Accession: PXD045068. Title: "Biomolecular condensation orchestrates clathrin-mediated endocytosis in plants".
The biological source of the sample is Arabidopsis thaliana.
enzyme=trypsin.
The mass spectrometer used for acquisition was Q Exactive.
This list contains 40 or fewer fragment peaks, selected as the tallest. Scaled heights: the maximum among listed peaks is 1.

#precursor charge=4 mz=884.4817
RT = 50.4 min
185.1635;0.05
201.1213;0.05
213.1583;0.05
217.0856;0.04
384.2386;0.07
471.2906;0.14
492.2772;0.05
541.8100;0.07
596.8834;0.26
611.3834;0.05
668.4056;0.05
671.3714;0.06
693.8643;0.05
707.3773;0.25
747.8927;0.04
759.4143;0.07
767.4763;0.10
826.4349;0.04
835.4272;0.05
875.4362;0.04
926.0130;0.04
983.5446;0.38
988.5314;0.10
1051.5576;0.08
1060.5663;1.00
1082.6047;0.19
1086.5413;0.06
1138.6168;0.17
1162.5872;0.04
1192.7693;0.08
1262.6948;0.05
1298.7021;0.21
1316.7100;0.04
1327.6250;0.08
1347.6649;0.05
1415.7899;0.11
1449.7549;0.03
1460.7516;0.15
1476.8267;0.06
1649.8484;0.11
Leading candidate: RLVEIGVTDVFSVPGDFNLTLLDHLIAEPNLK
Reliability: good
Alternatives: n/a
Mods: none | Calculated monoisotopic mass: 3533.9134 Da | Matched intensity: 68% | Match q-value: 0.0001 | Measured neutral mass: 3533.898 Da | Residues whose order the peaks leave open: R1-I5, T8-D9, F11-S12, P14-D16, F17-L19, T20-L21, L22-I26, A27-E28, P29-K32
Annotated peaks:
y4: 471.29
y6: 671.37
y11: 1262.69
y13: 1476.83
y16^2: 926.01
y19^2: 1060.57
y19^3: 707.38
b5: 611.38
b6: 668.41
b7: 767.48
b7^2: 384.24
b9: 983.54
b9^2: 492.28
b10: 1082.60
b10^2: 541.81
b12: 1316.71
b13: 1415.79
y19-H2O^2: 1051.56
b12-H2O: 1298.70
internal-LV-CO: 185.16
internal-VT: 201.12
internal-LV: 213.16